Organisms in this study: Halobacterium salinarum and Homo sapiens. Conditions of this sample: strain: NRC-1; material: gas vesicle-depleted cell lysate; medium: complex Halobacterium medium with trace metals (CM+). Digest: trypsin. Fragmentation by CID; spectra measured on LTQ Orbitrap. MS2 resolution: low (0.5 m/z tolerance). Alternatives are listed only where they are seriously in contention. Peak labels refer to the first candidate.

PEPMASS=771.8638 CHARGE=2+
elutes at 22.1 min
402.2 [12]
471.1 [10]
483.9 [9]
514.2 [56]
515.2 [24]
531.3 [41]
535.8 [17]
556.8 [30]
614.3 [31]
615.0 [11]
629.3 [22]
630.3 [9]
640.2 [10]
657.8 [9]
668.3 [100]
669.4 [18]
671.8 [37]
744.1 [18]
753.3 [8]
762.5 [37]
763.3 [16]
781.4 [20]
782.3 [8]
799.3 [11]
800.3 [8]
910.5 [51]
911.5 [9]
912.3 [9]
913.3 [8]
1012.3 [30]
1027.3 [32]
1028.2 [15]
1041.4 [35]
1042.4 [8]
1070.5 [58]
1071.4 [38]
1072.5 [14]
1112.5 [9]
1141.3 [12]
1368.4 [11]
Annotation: 402.2 [y3 +QVR], 531.3 [y4 +E], 668.3 [y5 +H], 781.4 [y6 +I], 910.5 [y7 +E], 1041.4 [y8 +M], 1112.5 [y9 +A], 556.8 [y9++], 614.3 [y10++ +D], 671.8 [y11++ +D], 1012.3 [b9], 1141.3 [b10 +E], 1368.4 [b12 +QV], 514.2 [y4-NH3], 744.1 [b7-H2O], 762.5 [precursor-H2O++], 515.2 [y4-NH3 M+1], 669.4 [y5 M+1], 782.3 [y6 M+1], 911.5 [y7 M+1], 1042.4 [y8 M+1]
Candidates, best first:
* SLDDAMEIHEQVR	99%
Chemical formula: C63H103N19O24S
Intensity explained: 65%
Bonds covered: 10 of 12
Protein: NADH dehydrogenase (yjlD, Q9HR27)
Protein positions: 126-138
Protein's organism: Halobacterium salinarum